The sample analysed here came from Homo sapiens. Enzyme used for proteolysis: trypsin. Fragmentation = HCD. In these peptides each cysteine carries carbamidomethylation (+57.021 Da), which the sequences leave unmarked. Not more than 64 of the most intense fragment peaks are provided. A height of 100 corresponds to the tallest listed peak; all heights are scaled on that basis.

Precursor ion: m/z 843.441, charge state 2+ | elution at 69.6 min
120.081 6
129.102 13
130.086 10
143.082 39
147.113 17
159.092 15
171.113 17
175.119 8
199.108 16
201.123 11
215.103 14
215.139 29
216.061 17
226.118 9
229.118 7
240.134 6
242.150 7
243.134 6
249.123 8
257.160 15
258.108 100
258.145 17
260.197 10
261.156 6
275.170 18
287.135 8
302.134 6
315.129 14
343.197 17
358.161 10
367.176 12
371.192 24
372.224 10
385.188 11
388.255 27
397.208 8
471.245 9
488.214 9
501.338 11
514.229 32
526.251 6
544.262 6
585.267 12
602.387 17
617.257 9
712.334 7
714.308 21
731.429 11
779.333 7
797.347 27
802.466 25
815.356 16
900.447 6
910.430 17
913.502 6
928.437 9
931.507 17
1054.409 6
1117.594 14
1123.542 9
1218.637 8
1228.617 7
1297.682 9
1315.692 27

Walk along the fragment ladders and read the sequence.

Precursor m/z = 843.441, charge = 2+, neutral mass = 1684.867 Da.

Reading from the C-terminal end, the y series starts at water plus a proton (19.018):
y1 147.113: +128.095 = K
y2 275.170: +128.057 = Q
y3 388.255: +113.085 = L/I
y4 501.338: +113.083 = L/I
y5 602.387: +101.049 = T
y6 731.429: +129.042 = E
y7 802.466: +71.037 = A
y8 931.507: +129.041 = E
y9 1117.594: +186.087 = W
y10 1218.637: +101.043 = T
y11 1315.692: +97.055 = P
From the last y ion to the intact peptide (MH+): 370.18 = a gap that this step does not resolve

b ladder from the N-terminus, baseline proton = 1.007:
b ion 143.082: +142.075 = possibly A + A
b ion 258.108: +115.026 = D
b ion 371.192: +113.084 = L/I

Sequence with mass gaps: {142.075}DLPTWEAETLLQK. Mass does not tell L from I, so L stands for either.

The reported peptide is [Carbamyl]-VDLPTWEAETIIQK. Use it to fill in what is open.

- [Carbamyl]-V: calculated 142.074, observed 142.075
Peptide mass: 1684.867 Da (calculated).

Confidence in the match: 99%
Ions assigned: 129.102 = y1-H2O+; 130.086 = y1-NH3+; 143.082 = b1+; 147.113 = y1+; 159.092 = W immonium; 171.113 = PT-CO internal; 199.108 = PT internal; 201.123 = DL-CO internal; 215.139 = TI internal; 229.118 = DL internal; 242.150 = IQ internal; 257.160 = y2-H2O+; 258.108 = b2+; 258.145 = y2-NH3+; 275.170 = y2+; 302.134 = AET internal; 343.197 = a3+; 367.176 = PTW-H2O internal; 371.192 = b3+; 385.188 = PTW internal; 388.255 = y3+; 488.214 = TWEA internal; 501.338 = y4+; 514.229 = PTWE internal; 585.267 = PTWEA internal; 602.387 = y5+; 714.308 = PTWEAE internal; 731.429 = y6+; 802.466 = y7+; 913.502 = y8-H2O+; 931.507 = y8+; 1117.594 = y9+; 1218.637 = y10+; 1297.682 = y11-H2O+; 1315.692 = y11+